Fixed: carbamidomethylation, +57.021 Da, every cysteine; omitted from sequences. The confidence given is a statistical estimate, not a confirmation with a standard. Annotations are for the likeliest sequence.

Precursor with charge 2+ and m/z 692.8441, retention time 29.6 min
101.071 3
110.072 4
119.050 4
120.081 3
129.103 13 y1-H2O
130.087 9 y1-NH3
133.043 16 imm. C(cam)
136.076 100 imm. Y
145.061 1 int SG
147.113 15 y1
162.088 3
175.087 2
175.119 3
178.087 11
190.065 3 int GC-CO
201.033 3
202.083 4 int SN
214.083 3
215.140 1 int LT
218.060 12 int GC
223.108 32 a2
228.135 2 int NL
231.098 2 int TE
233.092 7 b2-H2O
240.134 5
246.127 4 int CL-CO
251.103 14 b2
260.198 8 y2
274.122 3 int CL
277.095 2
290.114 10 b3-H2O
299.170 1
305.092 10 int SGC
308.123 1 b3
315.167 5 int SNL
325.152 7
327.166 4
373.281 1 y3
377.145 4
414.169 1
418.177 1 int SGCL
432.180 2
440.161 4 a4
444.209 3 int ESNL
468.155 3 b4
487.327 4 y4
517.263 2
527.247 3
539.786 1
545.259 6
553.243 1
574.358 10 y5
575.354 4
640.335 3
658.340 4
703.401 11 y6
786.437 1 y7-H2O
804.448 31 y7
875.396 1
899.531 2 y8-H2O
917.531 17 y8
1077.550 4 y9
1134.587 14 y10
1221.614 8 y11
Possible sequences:
1. YSGCLTESNLIK (0.99)
Modifications: only the fixed ones; Chemical formula: C59H97N15O21S; Error: +2.3 ppm; Explained intensity: 81%; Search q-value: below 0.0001; Protein: Protein-glutamine gamma-glutamyltransferase 2 (Tgm2, P21981); Protein positions: 550-561; Measured neutral mass: 1383.674 Da; Stretches of unproven order: none

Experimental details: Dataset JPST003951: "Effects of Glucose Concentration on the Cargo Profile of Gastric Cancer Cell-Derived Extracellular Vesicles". The origin of the sample is Mus musculus. The sample: strain: GAN-KP gastric cancer cells; material: extracellular vesicles from conditioned medium. Protein digestion was performed with trypsin. Measurements were performed with Q Exactive as the instrument.